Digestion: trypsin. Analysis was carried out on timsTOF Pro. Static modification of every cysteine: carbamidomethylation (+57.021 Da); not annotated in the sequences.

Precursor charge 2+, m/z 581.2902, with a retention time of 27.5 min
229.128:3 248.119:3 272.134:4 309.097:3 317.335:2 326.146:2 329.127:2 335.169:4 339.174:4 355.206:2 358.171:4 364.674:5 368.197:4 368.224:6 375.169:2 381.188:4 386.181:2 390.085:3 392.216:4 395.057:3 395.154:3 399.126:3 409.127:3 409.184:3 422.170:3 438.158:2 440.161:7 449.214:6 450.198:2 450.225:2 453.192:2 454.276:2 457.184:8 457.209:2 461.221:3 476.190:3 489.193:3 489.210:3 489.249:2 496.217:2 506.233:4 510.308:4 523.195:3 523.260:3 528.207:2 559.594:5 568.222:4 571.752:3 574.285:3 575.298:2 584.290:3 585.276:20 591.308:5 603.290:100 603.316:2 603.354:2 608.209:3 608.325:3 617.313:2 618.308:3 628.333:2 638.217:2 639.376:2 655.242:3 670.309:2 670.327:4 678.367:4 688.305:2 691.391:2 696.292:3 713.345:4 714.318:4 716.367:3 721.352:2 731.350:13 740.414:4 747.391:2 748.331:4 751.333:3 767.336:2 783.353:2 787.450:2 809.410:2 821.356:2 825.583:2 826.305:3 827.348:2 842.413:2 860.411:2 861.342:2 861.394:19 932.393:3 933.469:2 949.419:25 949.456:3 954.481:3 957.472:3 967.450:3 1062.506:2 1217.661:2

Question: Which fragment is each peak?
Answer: {"y4": 449.214, "y5 +G": 506.233, "y6 +P": 603.290, "y7 +Q": 731.350, "y9 +SM": 949.419, "y10 +I": 1062.506, "y3-NH3": 375.169, "y5-NH3": 489.210, "y7-NH3": 714.318, "y9-NH3": 932.393, "int. PGGN": 326.146, "int. PGGNM": 457.184}

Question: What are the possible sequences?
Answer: VISMQPGGNMK - very strong

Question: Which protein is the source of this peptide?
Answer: creatine kinase (LOC113049569, A0A6P6K622, Carassius auratus), residues 237 to 247 (not unique: other genes encoding it, 4).

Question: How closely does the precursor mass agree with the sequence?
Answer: -2.0 ppm, based on a calculated m/z of 581.2914.